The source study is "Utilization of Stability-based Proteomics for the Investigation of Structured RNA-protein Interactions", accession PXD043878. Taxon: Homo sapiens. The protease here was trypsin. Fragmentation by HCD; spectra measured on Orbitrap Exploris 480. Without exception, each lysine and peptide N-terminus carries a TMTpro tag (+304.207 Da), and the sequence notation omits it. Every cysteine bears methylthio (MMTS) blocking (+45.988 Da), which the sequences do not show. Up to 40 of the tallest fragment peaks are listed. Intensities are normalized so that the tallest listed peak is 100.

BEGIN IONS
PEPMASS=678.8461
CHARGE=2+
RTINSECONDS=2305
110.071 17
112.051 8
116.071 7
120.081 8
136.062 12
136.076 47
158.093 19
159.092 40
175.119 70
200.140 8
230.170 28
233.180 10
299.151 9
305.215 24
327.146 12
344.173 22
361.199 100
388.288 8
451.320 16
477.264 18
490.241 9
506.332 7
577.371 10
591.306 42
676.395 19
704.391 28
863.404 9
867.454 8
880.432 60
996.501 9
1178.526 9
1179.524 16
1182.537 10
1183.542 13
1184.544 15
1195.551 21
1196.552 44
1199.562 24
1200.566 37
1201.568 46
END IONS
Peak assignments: 175.119 is y(1); 361.199 is y(2); 490.241 is y(3); 880.432 is y(6); 477.264 is b(2); 591.306 is b(3); 704.391 is b(4); 867.454 is b(5); 996.501 is b(6); 158.093 is y(1)-NH3; 344.173 is y(2)-NH3; 863.404 is y(6)-NH3; 676.395 is a(4); 136.076 is immonium Y; 159.092 is immonium W; 305.215 is tag ion
First choice: GDNIYEWR
Reliability: almost certain, 99%
Modifications: only the fixed ones
Calculated mass: 1355.6795 Da
Error: -1.3 ppm
Intensity explained: 57%
Bonds covered: 6 of 7
Observed mass: 1355.678 Da